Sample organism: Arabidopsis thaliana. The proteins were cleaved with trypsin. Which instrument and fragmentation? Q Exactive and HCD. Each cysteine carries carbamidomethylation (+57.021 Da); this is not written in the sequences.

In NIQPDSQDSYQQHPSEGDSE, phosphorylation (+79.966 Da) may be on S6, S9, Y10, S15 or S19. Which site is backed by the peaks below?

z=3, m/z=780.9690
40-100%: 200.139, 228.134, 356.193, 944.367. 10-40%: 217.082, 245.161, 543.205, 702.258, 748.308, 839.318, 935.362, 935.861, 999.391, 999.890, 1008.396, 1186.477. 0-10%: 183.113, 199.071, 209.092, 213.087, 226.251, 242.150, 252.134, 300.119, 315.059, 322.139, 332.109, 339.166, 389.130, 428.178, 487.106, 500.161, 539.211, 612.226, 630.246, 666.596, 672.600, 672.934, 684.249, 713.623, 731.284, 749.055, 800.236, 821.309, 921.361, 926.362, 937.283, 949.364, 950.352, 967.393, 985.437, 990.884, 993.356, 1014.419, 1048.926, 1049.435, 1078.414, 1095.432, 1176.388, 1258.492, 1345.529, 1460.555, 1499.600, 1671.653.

The ions y2 at 315.059 and y4 at 487.106 fit S19 and not S15. Putting the modification on S19 matches y2 at 315.059, y4 at 487.106 and y7 at 800.236; putting it on Y10 does not. When tested against y2 at 315.059, y4 at 487.106 and y7 at 800.236, the placement at S19 holds and the placement at S9 does not. The modification is placed on S19, which gives NIQPDSQDSYQQHPSEGDS(+79.97)E.

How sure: 99%
Marked peaks: a2 (200.139) | internal PD (213.087) | y2-98 (217.082) | b2 (228.134) | internal IQ (242.150) | internal PDS (300.119) | y2 (315.059) | y3-98 (332.109) | b3-17 (339.166) | b3 (356.193) | y4-98 (389.130) | internal QPDS (428.178) | y4 (487.106) | internal PDSQD (543.205) | y7-98 (702.258) | parent-98^3+ (748.308) | y7 (800.236) | y8-98 (839.318) | y17-98^2+ (944.367) | y17^2+ (993.356) | y18-98^2+ (1008.396) | y10-98 (1095.432) | y10-17 (1176.388) | y11-98 (1258.492) | y12-98 (1345.529) | y13-98 (1460.555)